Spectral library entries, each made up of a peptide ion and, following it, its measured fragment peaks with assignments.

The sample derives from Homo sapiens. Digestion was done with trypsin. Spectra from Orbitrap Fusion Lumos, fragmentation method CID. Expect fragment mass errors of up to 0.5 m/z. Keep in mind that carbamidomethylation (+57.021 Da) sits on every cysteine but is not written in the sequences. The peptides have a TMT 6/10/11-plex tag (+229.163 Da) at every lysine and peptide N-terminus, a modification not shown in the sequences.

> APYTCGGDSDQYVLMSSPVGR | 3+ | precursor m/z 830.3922
1) 301.17/7 [b1]
2) 428.27/41 [y4]
3) 429.22/6 [y4 13C]
4) 515.32/45 [y5]
5) 516.28/5 [y5 13C]
6) 561.28/11 [b3]
7) 563.26/3
8) 566.37/5
9) 567.08/3
10) 602.30/32 [y6]
11) 603.23/6 [y6 13C]
12) 662.34/3 [b4]
13) 682.57/11 [b11-18^2]
14) 691.16/4
15) 706.76/4
16) 715.36/5 [y7-18]
17) 724.22/3
18) 733.34/26 [y7]
19) 748.60/3
20) 758.97/5
21) 763.80/3 [b12-18^2]
22) 772.94/90 [b12^2]
23) 790.35/3
24) 797.87/4
25) 804.37/4 [b5-18]
26) 806.25/3
27) 812.47/9
28) 813.61/17 [b13-18^2]
29) 818.56/28
30) 821.58/6
31) 822.41/11 [b5]
32) 846.40/27 [y8]
33) 847.38/5 [y8 13C]
34) 869.93/4 [b14-18^2]
35) 878.24/3
36) 879.03/100 [b14^2]
37) 880.11/5
38) 898.18/3
39) 906.50/3
40) 935.52/4 [b15-18^2]
41) 936.50/4 [b7]
42) 944.51/77 [b15^2]
43) 945.48/14 [y9]
44) 946.47/4 [y9 13C]
45) 950.18/4
46) 974.21/3
47) 978.69/7
48) 979.40/7
49) 988.12/44 [b16^2]
50) 989.27/4
51) 1013.61/8
52) 1022.63/53 [b17-18^2]
53) 1023.60/5
54) 1031.50/7 [b17^2]
55) 1051.57/4 [b8]
56) 1083.43/3
57) 1084.43/3
58) 1108.61/4 [y10]
59) 1129.56/5 [b19^2]
60) 1145.59/4
61) 1343.59/7
62) 1381.58/3 [b11]
63) 1544.65/3 [b12]
64) 1643.79/4 [b13]
ID confidence: confident, 99%

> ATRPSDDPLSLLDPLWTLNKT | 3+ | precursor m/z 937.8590
1) 429.19/7
2) 486.83/42 [b7^2]
3) 591.32/12 [y3]
4) 592.35/4 [y3 13C]
5) 602.00/5
6) 626.40/5 [b10-18^2]
7) 635.40/4 [b10^2]
8) 669.17/4
9) 682.80/5
10) 688.18/4
11) 692.03/14 [b11^2]
12) 704.57/8 [y4]
13) 735.82/10
14) 748.52/9 [b12^2]
15) 769.85/6
16) 797.32/7
17) 805.78/100 [y5 or b13^2]
18) 806.44/52
19) 807.24/4
20) 854.39/7
21) 865.94/4
22) 875.72/4
23) 880.13/7
24) 887.93/5
25) 889.40/5
26) 890.59/4
27) 896.49/5
28) 897.39/7
29) 898.33/9 [b20^3]
30) 902.13/7 [b15-18^2]
31) 911.11/9 [b15^2]
32) 912.20/6
33) 916.96/5
34) 918.17/6
35) 920.11/12
36) 921.08/6
37) 950.16/5
38) 972.51/9 [b7]
39) 973.41/6 [b7 13C]
40) 990.11/10
41) 991.56/11 [y6]
42) 1003.97/13 [b16^2]
43) 1006.34/7
44) 1025.76/5
45) 1045.96/5
46) 1046.67/4
47) 1054.86/10 [b17^2]
48) 1069.24/4
49) 1078.42/6
50) 1082.70/7
51) 1102.29/5 [b18-18^2]
52) 1111.29/5 [b18^2]
53) 1115.12/4
54) 1118.96/8 [y18-18^2]
55) 1168.72/6
56) 1173.69/5
57) 1195.05/5
58) 1201.77/54 [y8]
59) 1202.70/17 [y8 13C]
60) 1316.83/9 [y9]
61) 1429.90/4 [y10]
62) 1610.91/7 [b13]
63) 1840.20/4 [y14]
64) 1841.15/4 [y14 13C]
ID confidence: confident, 99%

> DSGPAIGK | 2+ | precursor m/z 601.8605
1) 230.12/23
2) 248.10/8
3) 273.20/14
4) 345.14/62 [b1]
5) 376.23/53 [y1]
6) 377.00/9
7) 404.21/13 [a2]
8) 432.15/38 [b2]
9) 433.29/100 [y2]
10) 434.29/9 [y2 13C]
11) 456.50/9
12) 489.28/42 [b3]
13) 530.43/12
14) 537.82/13
15) 538.91/8
16) 546.34/33 [y3]
17) 552.69/11
18) 556.78/9
19) 560.47/15
20) 562.91/8
21) 563.74/11
22) 566.01/13
23) 569.04/10
24) 570.02/62
25) 575.25/8
26) 577.50/12
27) 579.06/13
28) 580.28/20
29) 581.54/18
30) 582.41/10
31) 584.06/54
32) 584.71/15
33) 585.48/15
34) 586.54/17
35) 587.60/8
36) 588.36/10
37) 589.99/8
38) 591.62/12
39) 592.99/91 [prec-18^2]
40) 596.10/13
41) 629.18/9
42) 647.69/8
43) 657.30/59 [b5]
44) 658.23/12 [b5 13C]
45) 698.13/14
46) 714.52/47 [y5]
47) 715.49/20 [y5 13C]
48) 742.48/20
49) 754.57/12
50) 770.36/69 [b6]
51) 771.48/52 [y6]
52) 772.44/16 [y6 13C]
53) 776.45/8
54) 827.48/23 [b7]
55) 858.52/84 [y7]
56) 859.40/18 [y7 13C]
57) 973.57/21
58) 974.50/8
59) 1030.58/14
60) 1044.55/12
61) 1045.62/65
62) 1046.65/55
63) 1047.58/59
64) 1048.59/39
ID confidence: confident, 99%

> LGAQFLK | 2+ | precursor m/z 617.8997
1) 230.14/67
2) 315.19/24 [a1]
3) 343.29/76 [b1]
4) 376.28/65 [y1]
5) 407.15/20
6) 437.86/11
7) 443.28/8 [a3]
8) 447.25/12
9) 471.28/49 [b3]
10) 479.28/17
11) 489.40/10 [y2]
12) 493.34/12
13) 497.31/14
14) 523.32/87
15) 524.33/10
16) 539.49/11
17) 540.60/10
18) 544.42/8
19) 571.33/11
20) 572.36/10
21) 574.31/10
22) 575.23/11
23) 579.99/11
24) 593.69/10
25) 595.14/17
26) 596.96/9
27) 599.44/73 [b4]
28) 600.37/29 [b4 13C]
29) 601.62/12
30) 602.67/11
31) 607.94/10
32) 608.81/25 [prec-18^2]
33) 609.43/52
34) 611.53/14
35) 636.41/47 [y3]
36) 674.65/12
37) 682.36/10
38) 684.41/15
39) 687.32/15
40) 689.95/11
41) 695.48/11
42) 712.38/59
43) 739.28/9
44) 746.61/17
45) 747.47/13
46) 764.52/49 [y4]
47) 765.41/14 [y4 13C]
48) 777.63/9
49) 859.54/43 [b6]
50) 860.54/10 [b6 13C]
51) 874.60/16
52) 875.53/26 [y6-17]
53) 876.54/12 [y6-17 13C]
54) 877.56/14
55) 892.55/87 [y6]
56) 893.52/20 [y6 13C]
57) 1005.67/32
58) 1006.61/11
59) 1060.64/10
60) 1076.75/37
61) 1077.74/100
62) 1078.71/48
63) 1079.72/64
64) 1080.68/36
ID confidence: fairly confident, 90%

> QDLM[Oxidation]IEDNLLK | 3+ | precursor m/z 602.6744
1) 301.68/2
2) 358.34/1
3) 367.23/7 [b4^2]
4) 375.27/2
5) 376.24/70 [y1]
6) 377.22/6 [y1 13C]
7) 471.40/3 [y2-18]
8) 480.59/4 [y6^2]
9) 488.50/2
10) 489.30/52 [y2]
11) 490.29/7 [y2 13C]
12) 519.47/1
13) 523.36/6
14) 528.38/1
15) 537.37/32 [y7^2]
16) 584.42/2
17) 585.33/2 [y3-17]
18) 586.16/1
19) 593.88/1
20) 615.38/1
21) 658.01/2
22) 659.45/100 [b9^2]
23) 660.81/1
24) 715.80/71 [b10^2]
25) 716.44/28 [y4]
26) 717.62/1 [y4 13C]
27) 733.43/9 [b4]
28) 734.34/2 [b4 13C]
29) 960.45/13 [y6]
30) 961.36/4 [y6 13C]
31) 1073.54/13 [y7]
32) 1074.51/5 [y7 13C]
33) 1204.55/7 [b8]
34) 1205.57/3 [b8 13C]
35) 1317.68/2 [b9]
ID confidence: confident, 99%